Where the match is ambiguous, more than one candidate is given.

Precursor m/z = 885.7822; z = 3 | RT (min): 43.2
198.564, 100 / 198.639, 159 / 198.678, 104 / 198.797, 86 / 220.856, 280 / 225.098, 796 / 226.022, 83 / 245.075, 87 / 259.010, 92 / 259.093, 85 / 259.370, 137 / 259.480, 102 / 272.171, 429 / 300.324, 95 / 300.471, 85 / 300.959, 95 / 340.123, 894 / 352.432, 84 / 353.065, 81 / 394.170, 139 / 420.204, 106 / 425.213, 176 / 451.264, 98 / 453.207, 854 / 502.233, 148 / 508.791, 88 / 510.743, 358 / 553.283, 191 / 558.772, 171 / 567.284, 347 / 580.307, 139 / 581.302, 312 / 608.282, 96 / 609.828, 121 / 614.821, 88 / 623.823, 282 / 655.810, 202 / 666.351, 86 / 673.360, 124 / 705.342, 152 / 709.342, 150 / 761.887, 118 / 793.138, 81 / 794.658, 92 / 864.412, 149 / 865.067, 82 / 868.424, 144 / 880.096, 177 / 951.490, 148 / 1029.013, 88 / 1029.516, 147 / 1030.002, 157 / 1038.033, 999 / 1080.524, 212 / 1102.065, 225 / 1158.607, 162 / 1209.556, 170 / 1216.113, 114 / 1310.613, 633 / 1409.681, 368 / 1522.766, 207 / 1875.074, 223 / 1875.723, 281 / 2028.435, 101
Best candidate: SHDLKPNGGNILVTEENKEEYIR, secure
PTMs: none
Elemental formula: C114H183N33O40
Precursor mass error: -2.0 ppm
Share of listed intensity explained: 70%
Backbone bonds with an ion: 15 of 22
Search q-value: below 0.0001
Source protein: E3 ubiquitin-protein ligase Itchy homolog (ITCH, Q96J02)
Precursor neutral mass: 2654.325 Da
Residues the ladder does not order: S1-H2, P6-G8, G9-N10, N17-K18, Y21-R23
Ion assignments: b2 = 225.098, internal EE = 259.093, b3 = 340.123, b8++ = 425.213, y3 = 451.264, b4 = 453.207, b10-NH3++ = 502.233, b10++ = 510.743, b11-NH3++ = 558.772, b11++ = 567.284, y4 = 580.307, b5 = 581.302, b12-H2O++ = 614.821, b12++ = 623.823, y10++ = 655.810, b13++ = 673.360, y11++ = 705.342, y5 = 709.342, y12++ = 761.887, parent-NH3+++ = 880.096, y7 = 951.490, y18-H2O++ = 1029.013, b19-H2O++ = 1029.516, b19-NH3++ = 1030.002, y18++ = 1038.033, y8 = 1080.524, y19++ = 1102.065, y20++ = 1158.607, y9 = 1209.556, y21++ = 1216.113, y10 = 1310.613, y11 = 1409.681, y12 = 1522.766

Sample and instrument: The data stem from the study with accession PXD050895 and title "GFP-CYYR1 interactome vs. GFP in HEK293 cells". Taxon: Homo sapiens. Recorded for this sample: strain: HEK293; material: cell lysate; extract: GFP-Trap affinity pull-down. Enzyme: trypsin. MS instrument: Q Exactive HF-X | fragmentation: HCD.